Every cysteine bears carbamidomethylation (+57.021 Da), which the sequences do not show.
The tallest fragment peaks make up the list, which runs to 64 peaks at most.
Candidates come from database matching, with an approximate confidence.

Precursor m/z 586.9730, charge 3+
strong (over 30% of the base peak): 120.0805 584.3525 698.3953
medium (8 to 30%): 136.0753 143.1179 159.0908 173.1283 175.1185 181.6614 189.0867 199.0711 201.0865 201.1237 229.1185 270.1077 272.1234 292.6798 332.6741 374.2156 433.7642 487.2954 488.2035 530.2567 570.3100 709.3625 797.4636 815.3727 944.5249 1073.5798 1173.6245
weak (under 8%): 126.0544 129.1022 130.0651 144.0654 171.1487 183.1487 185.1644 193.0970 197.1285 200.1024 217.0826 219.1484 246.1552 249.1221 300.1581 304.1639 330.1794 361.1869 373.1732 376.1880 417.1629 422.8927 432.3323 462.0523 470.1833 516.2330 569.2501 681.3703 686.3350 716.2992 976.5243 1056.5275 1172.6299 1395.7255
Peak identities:
  175.1185 y1
  246.1552 y2
  374.2156 y3
  487.2954 y4
  584.3525 y5
  292.6798 y5^2
  698.3953 y6
  797.4636 y7
  944.5249 y8
  1073.5798 y9
  1172.6299 y10
  217.0826 b2
  417.1629 b4
  488.2035 b5
  686.3350 b7
  815.3727 b8
  681.3703 y6-17
  199.0711 b2-18
  270.1077 b3-18
  470.1833 b5-18
  569.2501 b6-18
  189.0867 a2
  200.1024 internal-QA
  201.0865 internal-AE
  201.1237 internal-VE-28
  229.1185 internal-VE
  272.1234 internal-AEA
  300.1581 internal-EAV
  361.1869 internal-FVN
  373.1732 internal-TAEA
  376.1880 internal-VEF
  120.0805 imm F
  1173.6245 y10+i
Candidate: DTAEAVVEFVNPIQAR
Posterior probability: 99%
Alternatives: none close
Modified residues: none | Formula: C77H123N21O26 | Theoretical neutral mass: 1757.8948 Da | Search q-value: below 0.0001 | Organism: Mycobacterium tuberculosis | Residues whose order the peaks leave open: D1-T2, A3-E4

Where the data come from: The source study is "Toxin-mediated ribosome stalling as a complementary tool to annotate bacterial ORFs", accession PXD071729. The origin of the sample is Mycobacterium tuberculosis H37Rv. The protein sample was treated with trypsin for digestion. The spectra were recorded on Orbitrap Eclipse.